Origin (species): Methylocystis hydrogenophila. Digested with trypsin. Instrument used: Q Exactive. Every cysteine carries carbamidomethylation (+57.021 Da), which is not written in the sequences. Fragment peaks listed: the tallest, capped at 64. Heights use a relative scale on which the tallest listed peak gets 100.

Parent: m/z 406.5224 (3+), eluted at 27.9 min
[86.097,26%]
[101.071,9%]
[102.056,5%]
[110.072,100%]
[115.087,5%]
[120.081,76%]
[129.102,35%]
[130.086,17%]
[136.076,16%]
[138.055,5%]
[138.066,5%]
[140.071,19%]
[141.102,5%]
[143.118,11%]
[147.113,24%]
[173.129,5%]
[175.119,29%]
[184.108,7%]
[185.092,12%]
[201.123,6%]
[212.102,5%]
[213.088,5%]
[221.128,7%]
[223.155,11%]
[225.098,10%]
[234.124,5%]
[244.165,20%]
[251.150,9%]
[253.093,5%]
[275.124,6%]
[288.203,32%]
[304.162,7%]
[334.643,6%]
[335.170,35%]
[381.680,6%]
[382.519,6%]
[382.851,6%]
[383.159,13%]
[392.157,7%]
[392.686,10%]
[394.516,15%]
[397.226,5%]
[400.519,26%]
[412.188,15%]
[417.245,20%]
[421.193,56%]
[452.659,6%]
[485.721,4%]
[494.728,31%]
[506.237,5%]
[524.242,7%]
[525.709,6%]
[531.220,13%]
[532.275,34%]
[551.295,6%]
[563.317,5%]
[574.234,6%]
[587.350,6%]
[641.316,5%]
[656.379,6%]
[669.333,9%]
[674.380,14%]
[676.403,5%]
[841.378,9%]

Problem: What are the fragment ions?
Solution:
- immonium H, 110.072
- immonium F, 120.081
- y7 2+, 421.193
- y5 2+, 335.170
- y4, 532.275
- y8 2+, 494.728
- y1, 175.119
- precursor-H2O 3+, 400.519
- immonium L/I, 86.097
- y3, 417.245
- y7-H2O 2+, 412.188
- b5-H2O, 531.220
- int DH-CO, 225.098
- y6 2+, 392.686
- y7, 841.378
- a1, 101.071
- y5, 669.333
- b7-H2O 2+, 392.157
- y2, 304.162
- b6-H2O 2+, 334.643
- b2-H2O, 212.102
- int DH, 253.093
- b2-NH3, 213.088
- immonium E, 102.056
- y8-H2O 2+, 485.721

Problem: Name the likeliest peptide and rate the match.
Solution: QTFGDHDLER
Estimated probability: 99%

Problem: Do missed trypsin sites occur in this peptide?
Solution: None.

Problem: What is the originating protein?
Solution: Hpt domain-containing protein (F7D13_14800, A0ABX6EKE7, Methylocystis rosea), residues 36 to 45; the same sequence is also encoded elsewhere (other genes: 1).